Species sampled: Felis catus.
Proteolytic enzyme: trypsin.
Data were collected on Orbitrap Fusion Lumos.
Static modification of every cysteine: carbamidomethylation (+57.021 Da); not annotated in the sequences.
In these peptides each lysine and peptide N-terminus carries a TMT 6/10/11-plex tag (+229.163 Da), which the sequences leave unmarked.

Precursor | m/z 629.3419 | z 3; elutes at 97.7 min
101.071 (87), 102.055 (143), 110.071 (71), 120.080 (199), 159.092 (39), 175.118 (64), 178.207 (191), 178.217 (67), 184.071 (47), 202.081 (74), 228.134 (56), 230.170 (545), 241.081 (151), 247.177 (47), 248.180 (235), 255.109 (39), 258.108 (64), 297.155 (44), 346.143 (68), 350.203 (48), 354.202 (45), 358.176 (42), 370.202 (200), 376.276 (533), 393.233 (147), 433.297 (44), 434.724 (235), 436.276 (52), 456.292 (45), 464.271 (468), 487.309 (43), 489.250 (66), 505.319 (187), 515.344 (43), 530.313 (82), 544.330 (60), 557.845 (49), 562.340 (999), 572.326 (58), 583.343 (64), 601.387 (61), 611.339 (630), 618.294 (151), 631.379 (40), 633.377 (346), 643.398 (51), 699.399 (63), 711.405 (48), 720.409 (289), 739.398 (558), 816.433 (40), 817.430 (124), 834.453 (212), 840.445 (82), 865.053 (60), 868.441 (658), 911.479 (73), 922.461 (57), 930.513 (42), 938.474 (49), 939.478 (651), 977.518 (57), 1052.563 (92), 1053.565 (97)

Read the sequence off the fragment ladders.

A neutral mass of 1885.004 Da follows from the precursor at m/z 629.3419 with charge 3+.

y ladder (C-terminus first), start = water + proton (19.018):
y1 376.276: +357.258 = K(+229.16)
y2 505.319: +129.043 = E
y3 562.340: +57.021 = G
y4 633.377: +71.037 = A
y5 720.409: +87.032 = S
y6 834.453: +114.044 = N
From the last y ion to the intact peptide (MH+): 1051.56 = a stretch that the mass alone does not identify

b ladder, read from the N-terminal end, beginning with a proton (1.007):
b1 393.233: +392.226 = Y with the terminal +229.16
b2 464.271: +71.038 = A
b3 611.339: +147.068 = F
b4 739.398: +128.059 = Q
b5 868.441: +129.043 = E
b6 939.478: +71.037 = A
b7 1052.563: +113.085 = L/I

The peptide in the match is YAFQEALNSAGEK, at 1884.999 Da by calculation. The masses do not tell L from I, so that choice is not read from the ladders.

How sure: secure, 99%
Marked peaks:
101.071  Q immonium
102.055  E immonium
120.080  F immonium
184.071  internal-NS-18
202.081  internal-NS
228.134  internal-LN
230.170  cleaved tag
258.108  internal-QE
376.276  y1
393.233  b1
436.276  a2
464.271  b2
487.309  y2-18
505.319  y2
544.330  y3-18
562.340  y3
583.343  a3
611.339  b3
633.377  y4
711.405  a4
720.409  y5
739.398  b4
817.430  y6-17
834.453  y6
840.445  a5
868.441  b5
911.479  a6
930.513  y7-17
939.478  b6
1052.563  b7
1053.565  b7 isotope